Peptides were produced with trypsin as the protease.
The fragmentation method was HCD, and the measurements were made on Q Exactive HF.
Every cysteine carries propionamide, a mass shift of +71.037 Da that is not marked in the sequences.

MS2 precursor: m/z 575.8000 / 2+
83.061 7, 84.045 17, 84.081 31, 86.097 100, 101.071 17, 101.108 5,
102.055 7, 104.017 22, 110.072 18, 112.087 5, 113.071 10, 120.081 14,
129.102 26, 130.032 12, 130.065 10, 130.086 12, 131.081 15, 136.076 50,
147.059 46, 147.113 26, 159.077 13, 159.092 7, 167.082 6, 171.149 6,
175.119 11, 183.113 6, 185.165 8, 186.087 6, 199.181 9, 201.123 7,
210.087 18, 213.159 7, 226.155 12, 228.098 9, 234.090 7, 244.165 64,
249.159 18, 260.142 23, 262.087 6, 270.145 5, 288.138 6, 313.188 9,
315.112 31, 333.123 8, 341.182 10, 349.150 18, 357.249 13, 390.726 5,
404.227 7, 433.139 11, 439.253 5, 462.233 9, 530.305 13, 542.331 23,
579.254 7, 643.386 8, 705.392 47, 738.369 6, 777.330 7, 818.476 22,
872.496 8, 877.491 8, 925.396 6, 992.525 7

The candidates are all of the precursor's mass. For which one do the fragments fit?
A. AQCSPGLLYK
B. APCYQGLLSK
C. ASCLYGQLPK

C
b and y ions with a match: 1 for A, 1 for B and 9 for C.

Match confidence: confident, 99%
Peak labels: 86.097 [immonium L/I], 244.165 [y2], 136.076 [immonium Y], 705.392 [y6], 315.112 [b3-H2O], 84.081 [immonium K-NH3], 129.102 [y1-H2O], 147.113 [y1], 542.331 [y5], 260.142 [int. CL-CO], 818.476 [y7], 349.150 [int. YGQ], 101.071 [immonium Q], 84.045 [immonium Q-NH3], 131.081 [a2], 159.077 [b2], 357.249 [y3], 226.155 [y2-H2O], 130.086 [y1-NH3], 462.233 [int. LYGQ], 333.123 [b3], 234.090 [int. SC-CO], 992.525 [y8], 777.330 [b7-NH3], 288.138 [int. CL], 262.087 [int. SC], 186.087 [int. GQ], 101.108 [immonium K]